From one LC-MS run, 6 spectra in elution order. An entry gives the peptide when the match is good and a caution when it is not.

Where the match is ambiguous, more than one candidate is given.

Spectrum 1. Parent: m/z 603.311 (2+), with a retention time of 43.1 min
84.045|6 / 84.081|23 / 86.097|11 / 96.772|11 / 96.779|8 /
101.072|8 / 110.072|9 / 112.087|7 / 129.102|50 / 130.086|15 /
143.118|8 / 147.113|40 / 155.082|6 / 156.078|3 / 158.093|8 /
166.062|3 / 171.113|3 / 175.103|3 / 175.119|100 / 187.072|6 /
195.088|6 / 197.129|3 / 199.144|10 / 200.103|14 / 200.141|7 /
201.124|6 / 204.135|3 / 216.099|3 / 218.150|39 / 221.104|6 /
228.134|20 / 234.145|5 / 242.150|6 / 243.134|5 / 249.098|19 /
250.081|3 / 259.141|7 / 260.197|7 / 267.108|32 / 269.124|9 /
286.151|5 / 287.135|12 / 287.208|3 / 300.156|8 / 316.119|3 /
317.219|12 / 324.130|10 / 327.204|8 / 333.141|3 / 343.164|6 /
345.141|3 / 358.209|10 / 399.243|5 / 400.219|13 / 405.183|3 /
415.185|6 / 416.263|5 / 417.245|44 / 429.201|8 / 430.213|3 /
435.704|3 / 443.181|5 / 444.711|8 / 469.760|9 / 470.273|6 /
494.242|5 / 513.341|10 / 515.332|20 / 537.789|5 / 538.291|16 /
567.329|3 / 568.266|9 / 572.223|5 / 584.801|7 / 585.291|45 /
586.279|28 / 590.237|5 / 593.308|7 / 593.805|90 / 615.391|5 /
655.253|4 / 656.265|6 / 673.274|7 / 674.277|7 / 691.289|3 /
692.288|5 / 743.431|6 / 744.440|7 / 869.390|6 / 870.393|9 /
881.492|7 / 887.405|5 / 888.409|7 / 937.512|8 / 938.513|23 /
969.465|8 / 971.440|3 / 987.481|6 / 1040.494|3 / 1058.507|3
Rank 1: EHGHETPVVAK as its M+2 isotope
Assignment confidence: 0.99
Matched peaks: 84.045 [imm(E-H2O)], 84.081 [imm(K-NH3)], 110.072 [imm(H)], 129.102 [y1-H2O], 130.086 [y1-NH3], 147.113 [y1], 200.141 [y2-H2O], 201.124 [y2-NH3], 218.150 [y2], 249.098 [b2-H2O], 267.108 [b2], 317.219 [y3], 324.130 [b3], 443.181 [b4-H2O], 513.341 [y5], 537.789 [y10++], 538.291 [y10++ 13C], 572.223 [b5-H2O], 590.237 [b5], 593.308 [precursor-H2O++], 593.805 [precursor-NH3++], 673.274 [b6-H2O], 674.277 [b6-H2O 13C], 691.289 [b6], 692.288 [b6 13C], 743.431 [y7], 744.440 [y7 13C], 869.390 [b8-H2O], 870.393 [b8-H2O 13C], 887.405 [b8], 888.409 [b8 13C], 937.512 [y9], 938.513 [y9 13C]

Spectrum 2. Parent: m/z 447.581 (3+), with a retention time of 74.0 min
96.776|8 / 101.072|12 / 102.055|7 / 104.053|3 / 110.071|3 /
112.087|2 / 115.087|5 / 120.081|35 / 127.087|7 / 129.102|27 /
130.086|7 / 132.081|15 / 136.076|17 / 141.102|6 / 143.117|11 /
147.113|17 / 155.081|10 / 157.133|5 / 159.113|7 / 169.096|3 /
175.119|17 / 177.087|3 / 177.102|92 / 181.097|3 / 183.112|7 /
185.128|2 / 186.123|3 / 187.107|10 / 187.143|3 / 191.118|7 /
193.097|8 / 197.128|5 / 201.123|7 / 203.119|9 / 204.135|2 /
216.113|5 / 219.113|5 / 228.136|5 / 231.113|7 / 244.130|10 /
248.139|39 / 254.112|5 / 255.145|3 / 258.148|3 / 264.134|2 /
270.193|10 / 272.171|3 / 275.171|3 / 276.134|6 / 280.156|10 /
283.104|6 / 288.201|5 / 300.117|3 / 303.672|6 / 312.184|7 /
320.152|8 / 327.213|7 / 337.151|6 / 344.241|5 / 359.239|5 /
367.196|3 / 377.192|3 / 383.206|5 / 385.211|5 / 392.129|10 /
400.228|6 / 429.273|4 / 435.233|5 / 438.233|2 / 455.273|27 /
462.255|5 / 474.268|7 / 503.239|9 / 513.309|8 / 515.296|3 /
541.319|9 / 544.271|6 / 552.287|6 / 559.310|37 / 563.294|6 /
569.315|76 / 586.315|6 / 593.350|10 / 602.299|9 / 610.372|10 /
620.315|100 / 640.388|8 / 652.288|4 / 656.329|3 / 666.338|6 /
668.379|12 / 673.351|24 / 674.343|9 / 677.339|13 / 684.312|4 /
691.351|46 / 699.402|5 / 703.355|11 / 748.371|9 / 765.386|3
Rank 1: RIGQNVNPS(+27.99)SIK
Assignment confidence: 0.45
Alternative assignments: RIGQNVNPSS(+27.99)IK, 0.45
Matched peaks (best match): 101.072 [imm(Q)], 112.087 [imm(R-NH3)], 127.087 [b2-NH3++], 129.102 [y1-H2O], 130.086 [y1-NH3], 147.113 [y1], 228.136 [b4++], 270.193 [b2], 280.156 [y5++], 300.117 [internal PS(+27.99)S], 327.213 [b3], 383.206 [b7-NH3++], 455.273 [b4], 462.255 [y4], 541.319 [a5], 552.287 [b5-NH3], 559.310 [y5], 569.315 [b5], 640.388 [a6], 656.329 [y6-NH3], 668.379 [b6], 673.351 [y6], 765.386 [b7-NH3]

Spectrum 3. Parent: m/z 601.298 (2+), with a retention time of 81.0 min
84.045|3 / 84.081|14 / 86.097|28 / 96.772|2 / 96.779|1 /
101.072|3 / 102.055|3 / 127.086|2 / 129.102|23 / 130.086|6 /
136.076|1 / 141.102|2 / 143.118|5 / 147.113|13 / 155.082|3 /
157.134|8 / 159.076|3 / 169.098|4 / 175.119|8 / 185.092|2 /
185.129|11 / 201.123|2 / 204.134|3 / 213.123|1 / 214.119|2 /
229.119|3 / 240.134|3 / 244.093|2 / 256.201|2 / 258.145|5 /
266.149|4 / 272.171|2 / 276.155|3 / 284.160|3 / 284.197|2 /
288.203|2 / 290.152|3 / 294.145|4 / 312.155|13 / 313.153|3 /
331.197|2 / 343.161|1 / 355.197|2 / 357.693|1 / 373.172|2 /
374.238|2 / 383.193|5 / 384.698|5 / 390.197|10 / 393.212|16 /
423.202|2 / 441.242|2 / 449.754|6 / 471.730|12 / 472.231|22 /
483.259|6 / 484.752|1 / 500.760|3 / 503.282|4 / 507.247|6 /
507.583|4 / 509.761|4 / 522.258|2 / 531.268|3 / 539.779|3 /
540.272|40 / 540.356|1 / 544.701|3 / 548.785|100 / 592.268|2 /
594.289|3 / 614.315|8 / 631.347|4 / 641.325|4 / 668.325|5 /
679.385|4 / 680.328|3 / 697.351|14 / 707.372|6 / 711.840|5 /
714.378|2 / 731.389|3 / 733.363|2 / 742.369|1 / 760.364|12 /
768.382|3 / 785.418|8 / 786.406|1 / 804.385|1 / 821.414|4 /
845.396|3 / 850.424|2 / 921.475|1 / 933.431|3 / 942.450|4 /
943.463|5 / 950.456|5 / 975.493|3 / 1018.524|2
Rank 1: TGVPPSEELDR as its M+2 isotope
Assignment confidence: 0.25
Matched peaks: 84.045 [imm(E-H2O)], 86.097 [imm(L/I)], 102.055 [imm(E)], 159.076 [b2], 175.119 [y1], 240.134 [b3-H2O], 258.145 [b3], 355.197 [b4], 423.202 [y7++], 471.730 [y8++], 472.231 [y8++ 13C], 668.325 [b7], 845.396 [y7], 942.450 [y8]

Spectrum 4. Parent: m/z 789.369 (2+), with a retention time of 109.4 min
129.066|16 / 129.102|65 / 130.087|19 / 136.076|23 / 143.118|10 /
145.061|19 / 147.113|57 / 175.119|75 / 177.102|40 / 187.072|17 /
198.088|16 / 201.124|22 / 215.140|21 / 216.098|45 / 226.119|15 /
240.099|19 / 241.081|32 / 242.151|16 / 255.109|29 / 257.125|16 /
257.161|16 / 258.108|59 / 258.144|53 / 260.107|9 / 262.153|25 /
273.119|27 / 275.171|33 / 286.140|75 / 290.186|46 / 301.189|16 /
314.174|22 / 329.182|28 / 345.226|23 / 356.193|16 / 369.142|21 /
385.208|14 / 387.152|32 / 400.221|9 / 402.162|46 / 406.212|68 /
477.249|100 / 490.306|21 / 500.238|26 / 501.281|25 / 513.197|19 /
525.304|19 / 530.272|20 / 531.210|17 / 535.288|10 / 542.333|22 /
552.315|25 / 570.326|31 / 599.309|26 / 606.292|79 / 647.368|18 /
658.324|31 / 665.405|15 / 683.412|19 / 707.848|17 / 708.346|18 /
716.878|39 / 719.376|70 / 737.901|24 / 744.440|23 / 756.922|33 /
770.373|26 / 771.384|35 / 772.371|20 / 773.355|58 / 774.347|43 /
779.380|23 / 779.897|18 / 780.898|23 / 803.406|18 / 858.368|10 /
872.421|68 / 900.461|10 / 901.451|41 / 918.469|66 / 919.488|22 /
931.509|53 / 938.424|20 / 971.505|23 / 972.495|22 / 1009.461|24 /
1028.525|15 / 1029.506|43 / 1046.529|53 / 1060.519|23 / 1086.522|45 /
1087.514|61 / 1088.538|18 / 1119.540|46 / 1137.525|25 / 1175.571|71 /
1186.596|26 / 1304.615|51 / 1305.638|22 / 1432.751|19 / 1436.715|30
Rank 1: GSQEEQQALEAMQK as its M+1 isotope
Assignment confidence: 0.99
Matched peaks: 129.102 [y1-H2O], 130.087 [y1-NH3], 145.061 [b2], 147.113 [y1], 255.109 [b3-H2O], 257.161 [y2-H2O], 258.144 [y2-NH3], 273.119 [b3], 275.171 [y2], 369.142 [internal QEE-H2O], 385.208 [internal ALEA], 387.152 [internal QEE], 402.162 [b4], 406.212 [y3], 477.249 [y4], 513.197 [b5-H2O], 531.210 [b5], 606.292 [y5], 719.376 [y6], 900.461 [y8-H2O], 901.451 [y8-NH3], 918.469 [y8], 1028.525 [y9-H2O], 1029.506 [y9-NH3], 1046.529 [y9], 1175.571 [y10], 1304.615 [y11]

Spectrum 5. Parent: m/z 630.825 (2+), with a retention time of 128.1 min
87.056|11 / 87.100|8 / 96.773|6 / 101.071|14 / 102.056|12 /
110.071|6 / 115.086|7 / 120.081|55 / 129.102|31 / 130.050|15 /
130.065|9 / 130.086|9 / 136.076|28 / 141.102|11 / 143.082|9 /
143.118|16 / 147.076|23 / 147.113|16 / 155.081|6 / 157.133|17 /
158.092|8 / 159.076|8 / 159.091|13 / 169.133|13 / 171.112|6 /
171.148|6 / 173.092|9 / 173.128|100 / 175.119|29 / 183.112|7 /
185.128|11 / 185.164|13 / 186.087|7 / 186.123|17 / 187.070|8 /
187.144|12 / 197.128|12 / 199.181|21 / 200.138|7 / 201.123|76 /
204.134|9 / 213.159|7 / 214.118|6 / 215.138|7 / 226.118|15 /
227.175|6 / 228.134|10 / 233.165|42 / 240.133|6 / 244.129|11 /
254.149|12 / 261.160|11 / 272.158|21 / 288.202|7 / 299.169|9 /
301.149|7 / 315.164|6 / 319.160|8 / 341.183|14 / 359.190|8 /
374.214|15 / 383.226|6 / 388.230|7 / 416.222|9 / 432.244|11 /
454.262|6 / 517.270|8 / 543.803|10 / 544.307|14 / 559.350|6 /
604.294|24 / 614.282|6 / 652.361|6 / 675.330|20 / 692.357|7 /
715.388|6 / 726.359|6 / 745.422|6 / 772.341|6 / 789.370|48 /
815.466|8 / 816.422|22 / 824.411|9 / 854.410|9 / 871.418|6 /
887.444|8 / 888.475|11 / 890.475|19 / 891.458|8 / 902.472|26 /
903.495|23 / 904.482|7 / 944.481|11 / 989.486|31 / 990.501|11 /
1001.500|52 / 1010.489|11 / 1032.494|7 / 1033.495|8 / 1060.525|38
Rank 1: SLASLNAGDLS(+27.99)GK
Assignment confidence: 0.90
Matched peaks: 87.056 [imm(N)], 129.102 [y1-H2O], 130.086 [y1-NH3], 147.113 [y1], 173.128 [a2], 183.112 [b2-H2O], 186.123 [y2-H2O], 201.123 [b2], 204.134 [y2], 254.149 [b3-H2O], 272.158 [b3], 299.169 [internal LNA], 301.149 [y3-H2O], 315.164 [internal SLN], 319.160 [y3], 341.183 [b4-H2O], 359.190 [b4], 432.244 [y4], 454.262 [b5-H2O], 604.294 [y6], 675.330 [y7], 772.341 [y8-NH3], 789.370 [y8], 989.486 [y10], 1060.525 [y11]

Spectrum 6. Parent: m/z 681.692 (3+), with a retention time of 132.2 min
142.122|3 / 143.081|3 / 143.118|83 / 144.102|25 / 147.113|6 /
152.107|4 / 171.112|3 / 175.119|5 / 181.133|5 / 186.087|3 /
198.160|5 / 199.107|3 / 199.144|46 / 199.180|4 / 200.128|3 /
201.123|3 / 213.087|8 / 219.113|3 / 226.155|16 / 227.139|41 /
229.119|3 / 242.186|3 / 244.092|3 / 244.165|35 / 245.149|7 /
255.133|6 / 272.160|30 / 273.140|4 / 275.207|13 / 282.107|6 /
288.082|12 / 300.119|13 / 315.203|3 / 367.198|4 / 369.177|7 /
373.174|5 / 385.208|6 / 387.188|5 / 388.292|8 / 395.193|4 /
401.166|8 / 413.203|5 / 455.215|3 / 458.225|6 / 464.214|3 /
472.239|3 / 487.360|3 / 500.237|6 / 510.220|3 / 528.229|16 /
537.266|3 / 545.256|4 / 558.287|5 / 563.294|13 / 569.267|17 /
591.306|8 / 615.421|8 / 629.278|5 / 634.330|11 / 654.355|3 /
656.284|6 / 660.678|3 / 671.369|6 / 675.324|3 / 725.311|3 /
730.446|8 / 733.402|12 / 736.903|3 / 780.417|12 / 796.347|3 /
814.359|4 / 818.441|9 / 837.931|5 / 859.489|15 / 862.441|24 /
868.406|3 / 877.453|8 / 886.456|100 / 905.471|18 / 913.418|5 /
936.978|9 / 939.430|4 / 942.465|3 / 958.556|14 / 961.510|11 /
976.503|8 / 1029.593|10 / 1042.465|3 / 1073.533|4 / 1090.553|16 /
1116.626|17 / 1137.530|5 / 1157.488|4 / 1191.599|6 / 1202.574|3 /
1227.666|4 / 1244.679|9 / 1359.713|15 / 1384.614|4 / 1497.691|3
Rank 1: (+57.02)-LTPDSIDQSAVEDQVIKK
Assignment confidence: 0.85
Matched peaks: 143.118 [a1], 147.113 [y1], 171.112 [b1], 199.107 [internal TP], 201.123 [internal SI], 213.087 [internal PD], 229.119 [internal ID], 242.186 [internal IK], 244.092 [internal DQ], 244.165 [a2], 272.160 [b2], 275.207 [y2], 282.107 [internal PDS-H2O], 300.119 [internal PDS], 387.188 [internal SAVE], 388.292 [y3], 401.166 [internal TPDS], 413.203 [internal PDSI], 487.360 [y4], 528.229 [internal PDSID], 591.306 [y16+++], 615.421 [y5], 656.284 [internal PDSIDQ], 730.446 [y6], 736.903 [y13++], 780.417 [y14++], 837.931 [y15++], 859.489 [y7], 877.453 [y16-H2O++], 886.456 [y16++], 936.978 [y17++], 958.556 [y8], 1029.593 [y9], 1116.626 [y10], 1227.666 [y11-NH3], 1244.679 [y11], 1359.713 [y12]

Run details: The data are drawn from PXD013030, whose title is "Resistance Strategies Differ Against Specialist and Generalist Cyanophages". The proteins had been digested by trypsin. The mass spectrometer used was Q Exactive, with HCD as the fragmentation method.